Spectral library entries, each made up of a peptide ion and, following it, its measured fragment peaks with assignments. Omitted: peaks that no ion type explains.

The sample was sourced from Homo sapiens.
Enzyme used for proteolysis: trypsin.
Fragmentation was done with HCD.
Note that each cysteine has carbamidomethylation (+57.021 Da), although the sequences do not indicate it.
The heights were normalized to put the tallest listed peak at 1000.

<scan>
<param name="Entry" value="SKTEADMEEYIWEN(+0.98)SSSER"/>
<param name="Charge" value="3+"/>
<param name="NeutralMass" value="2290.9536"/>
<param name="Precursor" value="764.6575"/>
<peak_mz>136.076 159.092 175.119 478.231 565.259 662.285 680.286 809.329 995.413 1021.415 1184.476 1297.569</peak_mz>
<h>366 434 103 95 561 89 1000 933 655 101 245 261</h>
<ann>"Imm-Y" "b3^2" "y1" "y4" "y5" "y6-H2O" "y6" "y7" "y8" "b9" "b10" "b11"</ann>
</scan>
Est. probability: 98%